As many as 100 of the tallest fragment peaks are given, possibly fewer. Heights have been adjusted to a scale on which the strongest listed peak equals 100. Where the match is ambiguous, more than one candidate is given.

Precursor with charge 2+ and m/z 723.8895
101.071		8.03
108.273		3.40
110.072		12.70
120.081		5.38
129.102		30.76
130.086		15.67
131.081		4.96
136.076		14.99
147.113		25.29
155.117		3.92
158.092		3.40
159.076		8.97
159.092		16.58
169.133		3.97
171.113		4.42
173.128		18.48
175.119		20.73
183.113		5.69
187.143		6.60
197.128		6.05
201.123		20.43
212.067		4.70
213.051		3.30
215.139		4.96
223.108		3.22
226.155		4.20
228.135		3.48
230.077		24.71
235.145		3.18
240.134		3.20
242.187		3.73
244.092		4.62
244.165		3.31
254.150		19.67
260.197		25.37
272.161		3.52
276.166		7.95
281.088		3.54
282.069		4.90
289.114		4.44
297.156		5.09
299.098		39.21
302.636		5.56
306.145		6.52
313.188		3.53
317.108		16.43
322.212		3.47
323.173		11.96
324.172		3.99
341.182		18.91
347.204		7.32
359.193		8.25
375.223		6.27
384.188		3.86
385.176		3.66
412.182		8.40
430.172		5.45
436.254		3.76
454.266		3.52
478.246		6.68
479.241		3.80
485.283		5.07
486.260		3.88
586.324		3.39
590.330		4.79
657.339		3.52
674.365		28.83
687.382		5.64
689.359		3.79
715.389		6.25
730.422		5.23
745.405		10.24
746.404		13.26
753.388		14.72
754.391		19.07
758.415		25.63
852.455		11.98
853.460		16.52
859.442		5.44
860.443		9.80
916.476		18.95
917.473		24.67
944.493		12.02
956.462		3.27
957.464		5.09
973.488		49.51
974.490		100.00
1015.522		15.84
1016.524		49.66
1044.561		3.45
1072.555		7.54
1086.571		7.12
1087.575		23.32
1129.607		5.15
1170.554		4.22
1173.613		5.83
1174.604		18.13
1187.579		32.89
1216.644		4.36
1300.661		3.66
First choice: RNTLTTAWQDLK - 99%
Elemental formula: C63H103N19O20
Theoretical neutral mass: 1445.7627 Da
Error: +1.2 ppm
Intensity explained: 21%
Backbone bonds with an ion: 7 of 11
Protein match: Spectrin alpha actinin (EmuJ_000151600, A0A087VZH0)
Species: Echinococcus multilocularis
Neutral mass: 1445.764 Da
Order taken from the database: R1-L4
Fragment annotation:
| m/z | ion |
|---|---|
| 147.11 | y1 |
| 260.20 | y2 |
| 375.22 | y3 |
| 689.36 | y5 |
| 485.28 | b4 |
| 687.38 | b6 |
| 758.42 | b7 |
| 944.49 | b8 |
| 1072.56 | b9 |
| 1187.58 | b10 |
| 1300.66 | b11 |
| 129.10 | y1-H2O |
| 130.09 | y1-NH3 |
| 242.19 | y2-H2O |
| 486.26 | y4-NH3 |
| 1170.55 | b10-NH3 |
| 730.42 | a7 |
| 1044.56 | a9 |
| 101.07 | Imm-Q |
| 159.09 | Imm-W |

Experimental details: The sample comes from Echinococcus multilocularis. The sample: material: metacestode vesicle tissue; method: nanoLC C18, Q Exactive, data-dependent label-free. The proteins underwent trypsin digestion. The experiment used HCD for fragmentation.